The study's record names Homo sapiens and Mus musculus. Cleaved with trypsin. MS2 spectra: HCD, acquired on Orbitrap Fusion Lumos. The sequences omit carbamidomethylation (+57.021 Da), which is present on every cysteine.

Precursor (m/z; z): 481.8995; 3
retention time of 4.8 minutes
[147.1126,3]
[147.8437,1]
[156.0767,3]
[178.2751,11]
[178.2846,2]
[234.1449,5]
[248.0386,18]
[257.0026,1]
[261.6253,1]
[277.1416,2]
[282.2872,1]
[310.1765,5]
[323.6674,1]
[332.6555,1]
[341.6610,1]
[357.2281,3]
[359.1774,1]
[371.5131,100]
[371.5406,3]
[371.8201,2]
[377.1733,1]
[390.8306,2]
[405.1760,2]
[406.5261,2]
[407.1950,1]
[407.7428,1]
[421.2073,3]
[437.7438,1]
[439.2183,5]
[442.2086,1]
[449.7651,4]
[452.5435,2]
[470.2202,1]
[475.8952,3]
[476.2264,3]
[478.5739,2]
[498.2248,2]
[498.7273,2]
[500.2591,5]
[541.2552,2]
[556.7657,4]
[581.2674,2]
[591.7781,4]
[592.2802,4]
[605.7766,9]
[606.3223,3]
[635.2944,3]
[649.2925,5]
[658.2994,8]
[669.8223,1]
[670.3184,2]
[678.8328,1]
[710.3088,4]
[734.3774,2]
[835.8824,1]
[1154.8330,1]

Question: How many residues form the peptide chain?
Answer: Peptide length = 12 residues.

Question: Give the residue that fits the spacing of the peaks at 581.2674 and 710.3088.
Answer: The interval measures 129.0414 and matches glutamate (E), residue mass 129.0426.

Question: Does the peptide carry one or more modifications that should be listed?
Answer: No.

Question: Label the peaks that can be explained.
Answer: b10++ 605.78, b11++ 649.29, y2 234.14, b6 710.31, p-NH3+++ 476.23, y1 147.11, p-H2O+++ 475.90, y5 606.32, y6 734.38, b9++ 541.26, b5 581.27, y11-NH3++ 670.32, y11-H2O++ 669.82, y11++ 678.83, y6-NH3++ 359.18

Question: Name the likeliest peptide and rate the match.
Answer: SSRYSEQSRESK
Posterior probability: 0.99

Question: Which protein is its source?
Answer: Pre-mRNA-splicing factor CWC22 homolog (CWC22, Q9HCG8, Homo sapiens), residues 882 to 893.

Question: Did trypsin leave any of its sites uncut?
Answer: 2, after R3 and R9.